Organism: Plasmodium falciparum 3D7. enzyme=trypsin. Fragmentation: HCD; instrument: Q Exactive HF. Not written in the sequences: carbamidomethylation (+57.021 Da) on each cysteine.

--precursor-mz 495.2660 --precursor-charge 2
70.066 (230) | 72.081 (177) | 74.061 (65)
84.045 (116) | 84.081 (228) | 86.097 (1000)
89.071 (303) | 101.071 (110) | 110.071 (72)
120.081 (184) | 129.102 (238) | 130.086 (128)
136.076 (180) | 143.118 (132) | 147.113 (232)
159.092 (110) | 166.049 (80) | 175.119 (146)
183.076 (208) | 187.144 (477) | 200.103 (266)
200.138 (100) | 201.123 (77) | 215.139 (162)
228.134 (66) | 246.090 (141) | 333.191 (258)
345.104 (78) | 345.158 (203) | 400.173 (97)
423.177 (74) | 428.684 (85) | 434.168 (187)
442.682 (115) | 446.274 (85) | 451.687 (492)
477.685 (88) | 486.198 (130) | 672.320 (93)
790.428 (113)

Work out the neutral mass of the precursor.
988.517 Da, calculated as (m/z − 1.00728) × 2.

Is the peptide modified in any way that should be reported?
Nope.

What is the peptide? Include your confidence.
1) AQMNVLWK (prob. 95%)

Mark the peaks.
Imm-V = 72.081, Imm-Q-NH3 = 84.045, Imm-K-NH3 = 84.081, Imm-L/I = 86.097, Imm-Q = 101.071, y1-H2O = 129.102, y1-NH3 = 130.086, y1 = 147.113, Imm-W = 159.092, b2-NH3 = 183.076, b2 = 200.103, y2 = 333.191, int. MNV = 345.158, y3 = 446.274, y6 = 790.428

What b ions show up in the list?
b2.